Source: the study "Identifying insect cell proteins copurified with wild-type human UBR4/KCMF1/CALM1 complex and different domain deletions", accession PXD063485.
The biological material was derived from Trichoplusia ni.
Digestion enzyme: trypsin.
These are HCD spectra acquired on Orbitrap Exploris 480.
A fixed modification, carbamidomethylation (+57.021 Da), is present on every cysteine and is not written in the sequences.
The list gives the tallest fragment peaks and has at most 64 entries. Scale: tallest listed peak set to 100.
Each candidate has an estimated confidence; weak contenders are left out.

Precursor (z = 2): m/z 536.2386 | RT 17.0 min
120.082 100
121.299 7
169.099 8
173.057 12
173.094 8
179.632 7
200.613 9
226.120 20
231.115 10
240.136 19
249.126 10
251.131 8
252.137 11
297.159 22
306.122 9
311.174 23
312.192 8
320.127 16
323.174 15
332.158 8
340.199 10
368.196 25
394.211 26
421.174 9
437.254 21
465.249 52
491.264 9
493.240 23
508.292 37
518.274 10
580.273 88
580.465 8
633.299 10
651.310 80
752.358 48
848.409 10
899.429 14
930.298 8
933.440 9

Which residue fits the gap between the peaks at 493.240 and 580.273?
Peak-to-peak difference 87.033; matches serine (S), residue mass 87.032.

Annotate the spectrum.
120.08 immonium F; 173.06 b2; 173.09 int TA; 231.12 int FT-18; 249.13 int FT; 320.13 b3; 332.16 y3-17; 421.17 b4; 493.24 y5; 580.27 y6; 633.30 y7-18; 651.31 y7; 752.36 y8; 899.43 y9

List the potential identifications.
1) GDFTASGSSSR (0.99)

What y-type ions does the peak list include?
y5, y6, y7, y8 and y9.

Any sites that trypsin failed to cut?
No site was missed.

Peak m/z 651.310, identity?
m/z 651.310 corresponds to y7, i.e. the last 7 residues (ASGSSSR), charge 1+.

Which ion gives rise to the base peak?
m/z 120.082 is due to immonium F, that is, the immonium ion of phenylalanine.